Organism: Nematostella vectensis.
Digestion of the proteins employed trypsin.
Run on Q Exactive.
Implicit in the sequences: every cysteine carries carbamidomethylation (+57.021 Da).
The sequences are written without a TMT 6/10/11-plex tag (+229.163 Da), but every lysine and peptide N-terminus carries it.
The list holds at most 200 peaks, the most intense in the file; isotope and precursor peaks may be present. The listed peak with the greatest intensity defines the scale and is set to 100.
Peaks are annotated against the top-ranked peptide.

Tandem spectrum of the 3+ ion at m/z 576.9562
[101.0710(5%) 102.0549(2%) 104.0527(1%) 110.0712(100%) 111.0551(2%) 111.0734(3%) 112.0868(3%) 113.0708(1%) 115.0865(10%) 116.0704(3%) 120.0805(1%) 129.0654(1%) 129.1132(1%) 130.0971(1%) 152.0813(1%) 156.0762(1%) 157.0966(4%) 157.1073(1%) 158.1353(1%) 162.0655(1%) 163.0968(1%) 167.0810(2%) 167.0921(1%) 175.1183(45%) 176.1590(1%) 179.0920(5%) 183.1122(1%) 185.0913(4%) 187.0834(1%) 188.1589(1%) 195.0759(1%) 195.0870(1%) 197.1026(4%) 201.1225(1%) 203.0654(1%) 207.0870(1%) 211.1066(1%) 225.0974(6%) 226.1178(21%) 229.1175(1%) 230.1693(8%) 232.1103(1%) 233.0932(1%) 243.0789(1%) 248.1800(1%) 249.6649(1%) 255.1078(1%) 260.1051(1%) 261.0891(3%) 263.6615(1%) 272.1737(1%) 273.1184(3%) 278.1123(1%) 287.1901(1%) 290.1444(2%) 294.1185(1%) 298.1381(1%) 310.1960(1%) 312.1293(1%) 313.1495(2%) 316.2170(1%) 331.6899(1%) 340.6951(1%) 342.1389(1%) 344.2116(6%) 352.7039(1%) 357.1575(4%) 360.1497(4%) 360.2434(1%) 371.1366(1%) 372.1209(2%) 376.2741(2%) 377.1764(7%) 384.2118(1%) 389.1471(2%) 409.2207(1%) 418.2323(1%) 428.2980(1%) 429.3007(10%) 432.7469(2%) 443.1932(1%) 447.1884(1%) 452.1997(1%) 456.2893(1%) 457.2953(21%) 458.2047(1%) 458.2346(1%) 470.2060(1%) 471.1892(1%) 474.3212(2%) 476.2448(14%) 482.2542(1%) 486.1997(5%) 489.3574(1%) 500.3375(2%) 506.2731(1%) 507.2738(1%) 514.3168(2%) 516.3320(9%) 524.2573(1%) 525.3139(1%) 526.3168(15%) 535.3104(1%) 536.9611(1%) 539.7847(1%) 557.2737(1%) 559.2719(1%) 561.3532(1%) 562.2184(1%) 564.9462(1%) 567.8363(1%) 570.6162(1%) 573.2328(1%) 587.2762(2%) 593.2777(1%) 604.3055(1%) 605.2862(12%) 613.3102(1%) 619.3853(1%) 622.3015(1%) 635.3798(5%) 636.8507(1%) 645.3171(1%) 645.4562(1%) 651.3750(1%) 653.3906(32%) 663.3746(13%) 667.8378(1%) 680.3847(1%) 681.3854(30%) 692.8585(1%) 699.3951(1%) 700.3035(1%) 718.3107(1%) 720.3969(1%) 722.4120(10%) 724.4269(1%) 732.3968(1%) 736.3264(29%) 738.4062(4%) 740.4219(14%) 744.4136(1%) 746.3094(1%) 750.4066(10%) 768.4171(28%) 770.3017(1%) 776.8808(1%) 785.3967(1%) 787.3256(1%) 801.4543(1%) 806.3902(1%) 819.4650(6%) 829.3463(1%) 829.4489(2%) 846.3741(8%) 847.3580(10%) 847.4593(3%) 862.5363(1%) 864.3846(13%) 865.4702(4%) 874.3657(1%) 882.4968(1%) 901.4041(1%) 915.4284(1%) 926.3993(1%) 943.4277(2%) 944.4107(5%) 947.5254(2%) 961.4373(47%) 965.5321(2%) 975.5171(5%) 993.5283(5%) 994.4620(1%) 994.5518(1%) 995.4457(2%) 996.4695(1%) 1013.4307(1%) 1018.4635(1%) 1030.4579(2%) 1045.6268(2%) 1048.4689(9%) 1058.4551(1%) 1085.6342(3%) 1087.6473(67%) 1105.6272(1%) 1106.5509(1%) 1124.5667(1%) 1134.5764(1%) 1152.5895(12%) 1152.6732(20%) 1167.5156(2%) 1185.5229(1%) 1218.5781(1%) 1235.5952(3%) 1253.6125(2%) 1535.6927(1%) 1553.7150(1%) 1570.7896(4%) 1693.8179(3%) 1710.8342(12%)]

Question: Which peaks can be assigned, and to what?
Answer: {"175.1183": "y1 +R", "290.1444": "y2 +D", "377.1764": "y3 +S", "476.2448": "y4 +V", "605.2862": "y5 +E", "736.3264": "y6 +M", "864.3846": "y7 +Q", "961.4373": "y8 +P", "1048.4689": "y9 +S", "1185.5229": "y10 +H", "287.1901": "b1 +G", "344.2116": "b2 +G", "457.2953": "b3 +L", "681.3854": "b5 +SH", "768.4171": "b6 +S", "865.4702": "b7 +P", "993.5283": "b8 +Q", "1124.5667": "b9 +M", "1253.6125": "b10 +E", "157.1073": "y1-H2O", "273.1184": "y2-NH3", "360.1497": "y3-NH3", "458.2346": "y4-H2O", "587.2762": "y5-H2O", "718.3107": "y6-H2O", "846.3741": "y7-H2O", "847.3580": "y7-NH3", "943.4277": "y8-H2O", "944.4107": "y8-NH3", "1030.4579": "y9-H2O", "1167.5156": "y10-H2O", "526.3168": "b4-H2O", "663.3746": "b5-H2O", "750.4066": "b6-H2O", "847.4593": "b7-H2O", "975.5171": "b8-H2O", "1106.5509": "b9-H2O", "1235.5952": "b10-H2O", "667.8378": "b11-H2O^2+", "316.2170": "a2", "429.3007": "a3", "653.3906": "a5", "740.4219": "a6", "965.5321": "a8", "157.0966": "SP-CO internal", "167.0810": "SP-H2O internal", "183.1122": "LS-H2O internal", "185.0913": "SP internal", "197.1026": "SH-CO internal", "201.1225": "LS internal", "203.0654": "SD internal", "207.0870": "SH-H2O internal", "211.1066": "EV-H2O internal", "225.0974": "SH internal", "226.1178": "PQ internal", "229.1175": "EV internal", "232.1103": "QM-CO internal", "233.0932": "ME-CO internal", "243.0789": "ME-H2O internal", "260.1051": "QM internal", "261.0891": "ME internal", "294.1185": "SHS-H2O internal", "312.1293": "SHS internal", "313.1495": "SPQ internal", "357.1575": "PQM internal", "371.1366": "QME-H2O internal", "389.1471": "QME internal", "447.1884": "MEVS internal", "486.1997": "PQME internal", "101.0710": "imm Q", "102.0549": "imm E", "104.0527": "imm M", "110.0712": "imm H", "112.0868": "imm R-NH3", "129.1132": "imm R", "230.1693": "cleaved tag", "111.0734": "imm H M+1"}

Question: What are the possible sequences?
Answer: GGLSHSPQMEVSDR, secure, 99%

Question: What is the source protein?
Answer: SCP domain-containing protein (NEMVEDRAFT_v1g243143, A7S659), residues 72 to 85.

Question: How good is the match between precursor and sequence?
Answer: The error is +0.2 ppm relative to the theoretical m/z of 576.9561.

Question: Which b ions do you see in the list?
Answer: b1, b2, b3, b5, b6, b7, b8, b9 and b10.

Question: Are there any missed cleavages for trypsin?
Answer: Missed cleavages: none.